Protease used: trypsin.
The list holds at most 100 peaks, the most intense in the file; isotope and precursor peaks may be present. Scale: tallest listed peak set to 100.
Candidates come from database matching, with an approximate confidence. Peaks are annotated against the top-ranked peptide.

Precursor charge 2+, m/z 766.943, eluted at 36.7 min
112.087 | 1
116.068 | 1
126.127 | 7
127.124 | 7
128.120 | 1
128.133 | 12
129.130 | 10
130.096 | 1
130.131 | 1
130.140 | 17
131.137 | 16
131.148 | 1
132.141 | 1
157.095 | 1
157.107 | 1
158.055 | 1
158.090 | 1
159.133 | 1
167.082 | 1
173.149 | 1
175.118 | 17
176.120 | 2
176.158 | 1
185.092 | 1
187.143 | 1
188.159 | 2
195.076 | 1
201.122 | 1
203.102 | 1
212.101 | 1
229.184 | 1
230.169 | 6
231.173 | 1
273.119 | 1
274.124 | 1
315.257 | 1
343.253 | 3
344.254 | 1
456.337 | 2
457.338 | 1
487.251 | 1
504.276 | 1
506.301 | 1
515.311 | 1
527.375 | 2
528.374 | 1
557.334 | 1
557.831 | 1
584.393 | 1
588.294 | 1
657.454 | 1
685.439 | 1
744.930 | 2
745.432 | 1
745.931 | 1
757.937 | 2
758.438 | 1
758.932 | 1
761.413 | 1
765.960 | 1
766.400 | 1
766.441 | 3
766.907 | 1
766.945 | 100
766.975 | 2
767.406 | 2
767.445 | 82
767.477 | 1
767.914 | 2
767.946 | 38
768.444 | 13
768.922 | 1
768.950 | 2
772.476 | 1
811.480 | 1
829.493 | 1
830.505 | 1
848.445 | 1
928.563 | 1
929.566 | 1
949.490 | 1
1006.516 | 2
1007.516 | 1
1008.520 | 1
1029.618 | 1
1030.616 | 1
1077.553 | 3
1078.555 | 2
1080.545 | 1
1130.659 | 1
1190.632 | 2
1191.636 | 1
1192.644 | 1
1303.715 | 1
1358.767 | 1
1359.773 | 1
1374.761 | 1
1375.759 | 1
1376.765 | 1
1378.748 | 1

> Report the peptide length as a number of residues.
13 residues long.

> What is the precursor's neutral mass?
1531.871 Da, obtained as 2 × (m/z − 1.00728).

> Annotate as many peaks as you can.
y1 at 175.118 | y4 at 504.276 | y7 at 761.413 | y8 at 848.445 | y9 at 949.490 | y10 at 1006.516 | y11 at 1077.553 | y12 at 1190.632 | b1 at 343.253 | b2 at 456.337 | b3 at 527.375 | b4 at 584.393 | b5 at 685.439 | b6 at 772.476 | b7 at 829.493 | b8 at 928.563 | b9 at 1029.618 | b10 at 1130.659 | b12 at 1358.767 | y1-H2O at 157.107 | y1-NH3 at 158.090 | y2-NH3 at 273.119 | y4-NH3 at 487.251 | y5-NH3 at 588.294 | b7-H2O at 811.480 | a1 at 315.257 | prec-H2O^2 at 757.937 | prec^2 at 766.945 | GV internal at 157.095 | TT-H2O internal at 185.092 | VT internal at 201.122 | TT internal at 203.102 | R-NH3 immonium at 112.087 | cleaved tag at 230.169 | reporter ion at 126.127 | reporter ion at 127.124 | reporter ion at 128.133 | reporter ion at 129.130 | reporter ion at 130.131 | reporter ion at 130.140 | reporter ion at 131.137 | reporter ion at 131.148 | reporter ion 13C at 132.141 | y1 13C at 176.120 | cleaved tag 13C at 231.173 | b1 13C at 344.254 | b2 13C at 457.338 | b3 13C at 528.374 | prec-H2O^2 13C at 758.438 | prec-H2O^2 13C2 at 758.932 | prec^2 13C at 767.445 | prec^2 13C2 at 767.946 | prec^2 13C3 at 768.444 | b8 13C at 929.566 | y10 13C at 1007.516 | y10 13C2 at 1008.520 | y11 13C at 1078.555 | y12 13C at 1191.636 | y12 13C2 at 1192.644

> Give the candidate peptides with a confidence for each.
[TMT6plex]-LLAGTSGVTTIDR
How sure: confident